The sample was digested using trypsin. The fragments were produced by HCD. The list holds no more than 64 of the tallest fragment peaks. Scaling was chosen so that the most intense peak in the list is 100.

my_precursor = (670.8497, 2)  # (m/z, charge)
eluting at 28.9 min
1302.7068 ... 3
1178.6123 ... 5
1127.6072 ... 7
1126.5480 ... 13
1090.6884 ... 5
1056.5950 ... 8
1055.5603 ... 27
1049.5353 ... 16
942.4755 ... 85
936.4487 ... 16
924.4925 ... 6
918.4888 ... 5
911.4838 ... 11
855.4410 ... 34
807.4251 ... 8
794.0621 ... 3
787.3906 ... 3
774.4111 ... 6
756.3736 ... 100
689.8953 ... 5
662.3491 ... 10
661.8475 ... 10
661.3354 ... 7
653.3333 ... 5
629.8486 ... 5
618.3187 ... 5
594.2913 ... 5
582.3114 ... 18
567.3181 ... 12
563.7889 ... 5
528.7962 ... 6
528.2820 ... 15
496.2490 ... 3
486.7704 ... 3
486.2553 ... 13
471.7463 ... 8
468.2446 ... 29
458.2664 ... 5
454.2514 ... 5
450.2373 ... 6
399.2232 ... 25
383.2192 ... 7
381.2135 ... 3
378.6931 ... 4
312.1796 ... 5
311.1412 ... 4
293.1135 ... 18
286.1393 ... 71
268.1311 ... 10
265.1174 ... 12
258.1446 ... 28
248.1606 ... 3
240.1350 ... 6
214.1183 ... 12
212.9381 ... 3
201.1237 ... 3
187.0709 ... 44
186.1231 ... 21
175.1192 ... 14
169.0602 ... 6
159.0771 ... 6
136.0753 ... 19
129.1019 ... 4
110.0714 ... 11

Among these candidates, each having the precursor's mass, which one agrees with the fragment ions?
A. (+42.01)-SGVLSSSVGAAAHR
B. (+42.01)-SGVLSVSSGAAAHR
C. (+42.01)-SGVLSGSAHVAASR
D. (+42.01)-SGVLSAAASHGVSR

B

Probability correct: 99%
Marked peaks:
110.07: H immonium
159.08: a2
169.06: b2-H2O
175.12: y1
187.07: b2
201.12: internal LS
214.12: internal AAA
258.14: a3
268.13: b3-H2O
286.14: b3
312.18: y2
378.69: y8 2+
381.21: b4-H2O
383.22: y3
399.22: b4
454.25: y4
468.24: b5-H2O
471.75: y10 2+
486.26: b5
528.28: y11 2+
567.32: b6-H2O
582.31: y6
661.85: prec-H2O 2+
662.35: prec-H2O 2+ 13C
756.37: y8
855.44: y9
942.48: y10
1055.56: y11